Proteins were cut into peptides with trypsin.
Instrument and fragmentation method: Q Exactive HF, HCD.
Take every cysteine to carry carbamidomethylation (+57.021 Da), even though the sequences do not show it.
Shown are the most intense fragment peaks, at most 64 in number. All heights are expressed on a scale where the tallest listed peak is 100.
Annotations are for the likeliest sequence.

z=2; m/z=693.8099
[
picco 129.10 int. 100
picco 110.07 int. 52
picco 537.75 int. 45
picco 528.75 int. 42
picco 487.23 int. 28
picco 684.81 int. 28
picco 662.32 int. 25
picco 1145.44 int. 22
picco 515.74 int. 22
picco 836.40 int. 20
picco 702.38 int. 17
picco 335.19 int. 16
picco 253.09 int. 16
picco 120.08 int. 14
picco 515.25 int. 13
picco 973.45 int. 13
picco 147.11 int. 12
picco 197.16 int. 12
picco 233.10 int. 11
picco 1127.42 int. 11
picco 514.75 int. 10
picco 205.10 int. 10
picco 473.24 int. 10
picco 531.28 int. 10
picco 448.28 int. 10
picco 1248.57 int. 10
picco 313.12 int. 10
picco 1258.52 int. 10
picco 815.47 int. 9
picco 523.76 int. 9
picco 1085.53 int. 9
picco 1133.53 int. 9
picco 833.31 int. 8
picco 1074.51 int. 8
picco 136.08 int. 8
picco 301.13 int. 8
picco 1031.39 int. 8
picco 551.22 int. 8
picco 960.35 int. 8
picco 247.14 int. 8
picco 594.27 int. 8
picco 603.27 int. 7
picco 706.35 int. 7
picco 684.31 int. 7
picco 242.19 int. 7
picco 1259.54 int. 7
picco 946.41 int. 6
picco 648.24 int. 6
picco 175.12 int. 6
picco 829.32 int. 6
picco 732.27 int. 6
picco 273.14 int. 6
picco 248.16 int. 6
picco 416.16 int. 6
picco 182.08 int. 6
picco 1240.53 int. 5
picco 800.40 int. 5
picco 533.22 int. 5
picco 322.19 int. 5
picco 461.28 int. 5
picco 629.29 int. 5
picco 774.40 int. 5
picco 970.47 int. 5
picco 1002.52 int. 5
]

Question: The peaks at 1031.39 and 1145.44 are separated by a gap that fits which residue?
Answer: Gap 114.05: asparagine (N), residue mass 114.04.

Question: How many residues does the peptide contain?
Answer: The peptide has 11 residues.

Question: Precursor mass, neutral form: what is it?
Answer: Result 1385.605 Da; calc: (m/z − 1.00728) × 2.

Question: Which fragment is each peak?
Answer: H immonium 110.07, Y immonium 136.08, y1 182.08, int(TM-CO) 205.10, int(TM) 233.10, b2 242.19, int(DH) 253.09, y2 313.12, int(YDH) 416.16, b8++ 487.23, b9-H2O++ 528.75, y4-H2O 533.22, b9++ 537.75, y4 551.22, b10-H2O++ 594.27, b10++ 603.27, y5-H2O 648.24, precursor-H2O++ 684.81, y6 829.32, b7 836.40, y7 960.35, b8 973.45, y8 1031.39, b9 1074.51, y9-H2O 1127.42, y9 1145.44, y10 1258.52

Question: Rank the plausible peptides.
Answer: KINAMYDHTMY 99%

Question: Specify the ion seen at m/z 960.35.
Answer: Peak m/z 960.35 -> y7: the last 7 residues (MYDHTMY), charge 1+.

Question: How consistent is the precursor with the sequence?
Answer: Calculated m/z: 693.8127; error: -4.0 ppm.

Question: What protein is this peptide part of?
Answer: Flavin-containing monooxygenase (SMAX5B_017607, A0A2U9C3Z0), residues 547 to 557 (other genes whose proteins hold it: 2).

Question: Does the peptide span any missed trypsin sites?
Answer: Yes: after K1 (1 in all).